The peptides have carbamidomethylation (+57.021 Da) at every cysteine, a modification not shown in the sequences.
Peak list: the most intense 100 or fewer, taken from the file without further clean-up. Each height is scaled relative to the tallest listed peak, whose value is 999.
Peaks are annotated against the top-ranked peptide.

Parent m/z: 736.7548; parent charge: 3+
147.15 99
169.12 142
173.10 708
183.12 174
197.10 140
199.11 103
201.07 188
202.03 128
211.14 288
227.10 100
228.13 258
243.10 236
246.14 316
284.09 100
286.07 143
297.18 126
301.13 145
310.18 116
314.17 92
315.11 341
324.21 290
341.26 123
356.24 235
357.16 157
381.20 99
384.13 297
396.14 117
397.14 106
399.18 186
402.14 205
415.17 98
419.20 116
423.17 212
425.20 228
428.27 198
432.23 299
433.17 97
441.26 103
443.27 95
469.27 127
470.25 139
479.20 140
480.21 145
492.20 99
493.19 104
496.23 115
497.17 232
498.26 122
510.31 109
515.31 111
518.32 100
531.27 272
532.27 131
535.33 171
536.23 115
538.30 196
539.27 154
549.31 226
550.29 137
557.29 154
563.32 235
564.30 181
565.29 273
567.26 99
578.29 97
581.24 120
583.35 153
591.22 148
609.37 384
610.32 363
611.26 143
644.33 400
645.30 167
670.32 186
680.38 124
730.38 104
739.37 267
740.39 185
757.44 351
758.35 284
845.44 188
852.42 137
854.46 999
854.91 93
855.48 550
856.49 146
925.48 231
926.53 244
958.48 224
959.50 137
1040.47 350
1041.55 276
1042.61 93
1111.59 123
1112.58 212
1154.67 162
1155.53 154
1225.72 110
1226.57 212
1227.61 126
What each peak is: y1 +K = 147.15, y2 +V = 246.14, y4 +AD = 432.23, y5 +V = 531.27, y6 +L = 644.33, y7 +L = 757.44, y8 +P = 854.46, y9 +A = 925.48, y10 +D = 1040.47, y11 +A = 1111.59, y12 +N = 1225.72, b2 +SI = 201.07, b3 +N = 315.11, b4 +S = 402.14, b5 +I = 515.31, b10^2 = 549.31, y2-18 = 228.13, y4-17 = 415.17, b2-18 = 183.12, b4-18 = 384.13, b8-18 = 852.42, a2 = 173.10, b7-18 or y7-18 = 739.37, y4 isotope = 433.17, y5 isotope = 532.27, y6 isotope = 645.30, y10 isotope = 1041.55
Best hit: SINSILEIINADAPLLVADVK [99%]
Mods: none | Chemical formula: C99H170N24O32 | Measured neutral mass: 2207.243 Da | Order not fixed by the main ion series: S1-I2, L6-I9, A18-D19

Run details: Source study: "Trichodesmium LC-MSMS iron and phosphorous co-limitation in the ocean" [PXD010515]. Organism of origin: Trichodesmium erythraeum IMS101. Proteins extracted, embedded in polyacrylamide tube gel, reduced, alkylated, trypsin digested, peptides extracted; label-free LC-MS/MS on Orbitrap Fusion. Sample details: strain: IMS101. Enzymatic digestion was performed using trypsin. The peptides were measured on Orbitrap Fusion. Fragments were measured at unit resolution, so match them within 0.5 m/z.